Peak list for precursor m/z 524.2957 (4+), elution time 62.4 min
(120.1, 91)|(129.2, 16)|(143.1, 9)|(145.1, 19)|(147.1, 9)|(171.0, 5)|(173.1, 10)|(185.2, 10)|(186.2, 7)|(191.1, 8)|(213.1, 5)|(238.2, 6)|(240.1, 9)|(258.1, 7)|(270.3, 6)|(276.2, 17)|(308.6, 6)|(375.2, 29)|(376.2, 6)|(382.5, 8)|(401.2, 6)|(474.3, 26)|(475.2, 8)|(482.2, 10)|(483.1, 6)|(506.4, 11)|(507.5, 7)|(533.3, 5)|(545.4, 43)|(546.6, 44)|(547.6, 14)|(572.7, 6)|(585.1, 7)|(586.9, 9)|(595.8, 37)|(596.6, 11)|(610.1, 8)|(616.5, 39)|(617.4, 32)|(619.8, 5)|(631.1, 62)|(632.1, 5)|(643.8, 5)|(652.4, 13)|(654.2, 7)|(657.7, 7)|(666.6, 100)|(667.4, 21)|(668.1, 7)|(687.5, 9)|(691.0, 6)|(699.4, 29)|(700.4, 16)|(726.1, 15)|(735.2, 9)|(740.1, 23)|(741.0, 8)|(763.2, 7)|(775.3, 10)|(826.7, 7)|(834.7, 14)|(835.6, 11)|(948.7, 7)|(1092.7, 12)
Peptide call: KALSELAIHEPAAFAAVVEK - 0.99
Mods: none | Share of listed intensity explained: 59% | Bond coverage: 12 of 19 | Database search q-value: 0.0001 | Neutral mass: 2093.154 Da
Matched peaks:
ion	m/z
y1	147.1
y2	276.2
y3	375.2
y4	474.3
y5	545.4
y6	616.5
y8	834.7
b8	826.7
b9^2+	482.2
b10	1092.7
b10^2+	546.6
b11^2+	595.8
b12^2+	631.1
b13^2+	666.6
b14^2+	740.1
y1-H2O	129.2
b15^2+ or y15-NH3^2+	775.3
immonium F	120.1
y3 M+1	376.2
y4 M+1	475.2

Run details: Taxon: Methylorubrum extorquens PA1. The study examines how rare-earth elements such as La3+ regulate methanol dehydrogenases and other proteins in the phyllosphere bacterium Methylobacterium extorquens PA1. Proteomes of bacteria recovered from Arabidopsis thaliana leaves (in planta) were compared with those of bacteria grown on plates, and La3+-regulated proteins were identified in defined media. Conditions of this sample: strain: PA1; material: bacterial cells. Cleavage enzyme: trypsin. These are HCD spectra acquired on Orbitrap Fusion. Low-resolution MS/MS; allow 0.5 m/z on fragment masses.